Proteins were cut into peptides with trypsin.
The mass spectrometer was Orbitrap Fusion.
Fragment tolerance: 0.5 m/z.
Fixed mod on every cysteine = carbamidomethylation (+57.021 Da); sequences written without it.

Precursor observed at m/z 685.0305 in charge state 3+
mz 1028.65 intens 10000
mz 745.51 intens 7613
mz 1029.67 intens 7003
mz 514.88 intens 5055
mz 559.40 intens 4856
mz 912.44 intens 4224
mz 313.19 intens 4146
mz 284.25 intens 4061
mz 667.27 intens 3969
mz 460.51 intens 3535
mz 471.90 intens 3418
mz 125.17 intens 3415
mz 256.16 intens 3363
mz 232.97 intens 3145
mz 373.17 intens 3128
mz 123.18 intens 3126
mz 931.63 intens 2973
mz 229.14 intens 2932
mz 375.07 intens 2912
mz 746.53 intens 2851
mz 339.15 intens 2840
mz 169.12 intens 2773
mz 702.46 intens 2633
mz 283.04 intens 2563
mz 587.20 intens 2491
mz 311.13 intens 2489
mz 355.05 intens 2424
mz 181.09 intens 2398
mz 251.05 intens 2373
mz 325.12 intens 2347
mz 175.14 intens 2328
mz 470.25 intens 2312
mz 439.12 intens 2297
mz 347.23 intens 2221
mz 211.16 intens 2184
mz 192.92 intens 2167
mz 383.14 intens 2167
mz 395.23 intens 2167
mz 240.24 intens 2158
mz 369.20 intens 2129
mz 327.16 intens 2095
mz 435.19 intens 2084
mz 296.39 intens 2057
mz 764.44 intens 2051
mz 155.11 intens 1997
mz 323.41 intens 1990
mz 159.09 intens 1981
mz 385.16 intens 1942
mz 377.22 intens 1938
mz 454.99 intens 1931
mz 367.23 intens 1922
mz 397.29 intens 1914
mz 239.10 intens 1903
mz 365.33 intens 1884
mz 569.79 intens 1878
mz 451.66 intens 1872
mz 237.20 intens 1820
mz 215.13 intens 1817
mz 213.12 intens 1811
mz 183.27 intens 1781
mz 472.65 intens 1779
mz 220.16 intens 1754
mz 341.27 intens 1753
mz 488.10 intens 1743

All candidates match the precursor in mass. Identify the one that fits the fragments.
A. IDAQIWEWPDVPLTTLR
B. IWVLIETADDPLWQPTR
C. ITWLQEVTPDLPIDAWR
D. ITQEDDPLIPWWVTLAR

Choice D, ITQEDDPLIPWWVTLAR. For the b and y ions, the match counts are 2 for A, 3 for B, 3 for C and 14 for D.

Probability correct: 99%
Labelled peaks: 175.14 -> y(1); 460.51 -> y(4); 559.40 -> y(5); 745.51 -> y(6); 931.63 -> y(7); 1028.65 -> y(8); 514.88 -> y(8)^2; 215.13 -> b(2); 587.20 -> b(5); 702.46 -> b(6); 912.44 -> b(8); 341.27 -> y(3)-H2O; 159.09 -> imm(W); 746.53 -> y(6) 13C; 1029.67 -> y(8) 13C